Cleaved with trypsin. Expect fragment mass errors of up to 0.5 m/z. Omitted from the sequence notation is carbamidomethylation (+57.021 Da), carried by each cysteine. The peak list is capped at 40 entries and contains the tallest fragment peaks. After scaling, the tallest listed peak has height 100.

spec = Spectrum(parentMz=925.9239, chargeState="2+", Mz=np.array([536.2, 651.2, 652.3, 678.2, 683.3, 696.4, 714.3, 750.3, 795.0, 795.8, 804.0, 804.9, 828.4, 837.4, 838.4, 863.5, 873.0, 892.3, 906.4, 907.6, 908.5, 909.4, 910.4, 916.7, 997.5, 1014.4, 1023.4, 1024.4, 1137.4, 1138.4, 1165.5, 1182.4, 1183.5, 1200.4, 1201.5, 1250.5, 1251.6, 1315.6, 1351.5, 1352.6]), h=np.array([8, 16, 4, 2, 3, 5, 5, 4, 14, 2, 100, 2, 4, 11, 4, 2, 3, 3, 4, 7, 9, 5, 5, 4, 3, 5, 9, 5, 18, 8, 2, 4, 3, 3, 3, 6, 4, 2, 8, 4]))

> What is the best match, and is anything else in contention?
DEPSATLNVSSVDCQTK
Certainty: confident
Alternative assignments: none found

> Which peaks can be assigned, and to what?
ion	m/z
y4	536.2
y5	651.2
y6	750.3
y7	837.4
y9	1023.4
y10	1137.4
y11	1250.5
y12	1351.5
y15++	804.0
b7	714.3
b8	828.4
b10	1014.4
b12	1200.4
b13	1315.6
y8-H2O	906.4
y15-H2O++	795.0
b7-H2O	696.4
b10-NH3	997.5
y5 isotope	652.3
y7 isotope	838.4
y9 isotope	1024.4
y10 isotope	1138.4
b12 isotope	1201.5
y11 isotope	1251.6
y12 isotope	1352.6

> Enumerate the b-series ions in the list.
b7, b8, b10, b12 and b13.

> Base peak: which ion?
Peak at m/z 804.0, assigned y15++: the last 15 residues (PSATLNVSSVDCQTK), charge 2+.

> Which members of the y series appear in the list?
y4, y5, y6, y7, y9, y10, y11, y12 and y15.